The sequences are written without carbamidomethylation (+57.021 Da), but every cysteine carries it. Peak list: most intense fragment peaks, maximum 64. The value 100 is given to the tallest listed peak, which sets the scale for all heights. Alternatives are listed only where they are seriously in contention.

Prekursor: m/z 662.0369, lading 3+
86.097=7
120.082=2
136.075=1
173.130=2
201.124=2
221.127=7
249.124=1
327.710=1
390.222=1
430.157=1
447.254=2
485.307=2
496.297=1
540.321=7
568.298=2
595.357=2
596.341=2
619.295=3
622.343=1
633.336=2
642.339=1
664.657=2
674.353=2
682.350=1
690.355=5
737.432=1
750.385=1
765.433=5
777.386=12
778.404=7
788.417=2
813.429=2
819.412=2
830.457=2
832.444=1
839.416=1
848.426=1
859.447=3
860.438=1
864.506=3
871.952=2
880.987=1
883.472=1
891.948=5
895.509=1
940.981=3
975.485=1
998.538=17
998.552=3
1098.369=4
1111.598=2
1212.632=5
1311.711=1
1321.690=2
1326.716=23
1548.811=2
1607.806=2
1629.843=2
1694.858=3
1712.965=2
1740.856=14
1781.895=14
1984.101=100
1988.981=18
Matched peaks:
788.417  y7
859.447  y8
1712.965  y15
1311.711  b12
895.509  b8-H2O
1984.101  precursor
86.097  imm. L/I
Peptide call: ASIEIDRKVLADLAVNEK (60%)

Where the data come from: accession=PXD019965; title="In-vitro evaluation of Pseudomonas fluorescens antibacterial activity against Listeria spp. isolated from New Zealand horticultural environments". Sample source (organism): Pseudomonas fluorescens. Cultures grown 24 h in BHI broth, pelleted; whole-cell lysates urea-denatured, cysteines alkylated with iodoacetamide, trypsin digested; nanoLC-MS/MS on TripleTOF 6600 with information-dependent acquisition, ProteinPilot search against UniProt P. fluorescens. Recorded for this sample: material: cells; medium: BHI broth; time: 24 h growth; extract: whole-cell lysate, tryptic digest. Digestion protease: trypsin. For these measurements the instrument was TripleTOF 6600.